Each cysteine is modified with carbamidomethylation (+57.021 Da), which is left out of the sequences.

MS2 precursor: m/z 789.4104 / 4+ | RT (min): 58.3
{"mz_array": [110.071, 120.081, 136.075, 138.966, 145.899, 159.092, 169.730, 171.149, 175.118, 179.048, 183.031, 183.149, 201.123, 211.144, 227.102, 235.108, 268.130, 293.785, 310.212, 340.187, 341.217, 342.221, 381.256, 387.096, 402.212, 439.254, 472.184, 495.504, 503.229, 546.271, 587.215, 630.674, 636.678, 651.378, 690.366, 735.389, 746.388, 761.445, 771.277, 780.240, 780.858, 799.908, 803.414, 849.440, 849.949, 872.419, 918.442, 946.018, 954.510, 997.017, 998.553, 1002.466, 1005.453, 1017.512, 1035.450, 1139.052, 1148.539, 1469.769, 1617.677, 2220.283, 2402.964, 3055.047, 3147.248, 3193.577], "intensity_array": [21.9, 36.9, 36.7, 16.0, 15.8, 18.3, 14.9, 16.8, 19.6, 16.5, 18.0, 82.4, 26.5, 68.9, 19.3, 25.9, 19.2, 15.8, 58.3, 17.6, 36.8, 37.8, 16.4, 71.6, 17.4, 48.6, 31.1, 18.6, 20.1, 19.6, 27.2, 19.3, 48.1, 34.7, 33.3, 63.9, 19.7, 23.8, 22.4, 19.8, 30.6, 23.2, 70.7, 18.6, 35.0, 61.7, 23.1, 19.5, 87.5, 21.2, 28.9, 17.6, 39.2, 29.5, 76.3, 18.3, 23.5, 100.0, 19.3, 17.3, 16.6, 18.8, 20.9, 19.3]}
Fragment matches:
746.388	y6
803.414	y7 +G
402.212	y7^2+
918.442	y8 +D
1017.512	y9 +V
1469.769	y13
735.389	y13^2+
799.908	y14^2+ +E
849.440	y15^2+ +V
954.510	y17^2+ +PI
636.678	y17^3+
235.108	b2 +YA
1035.450	b9
1148.539	b10 +L
310.212	LVP internal
340.187	PEI internal
439.254	PIVE internal
110.071	immonium H
136.075	immonium Y
849.949	y15^2+ M+1
Best hit: YAVICQENGLVPIVEPEILVDGPHDIHK
Certainty: high, 90%
Elemental formula: C142H224N36O43S
Theoretical neutral mass: 3153.6169 Da
Share of listed intensity explained: 42%
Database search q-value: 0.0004
Stretches of unproven order: Y1-A2, V3-G9, P12-I13, P16-L19, P23-K28

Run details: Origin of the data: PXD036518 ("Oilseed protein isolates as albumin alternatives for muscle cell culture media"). Conditions of this sample: organism: Glycine max; material: soybean protein isolate; extract: alkaline extraction, acid precipitation, soluble at pH 7.2, ultrafiltration 3 kDa. The protease here was trypsin. Mass spectrometer Orbitrap Exploris 480, fragmentation HCD.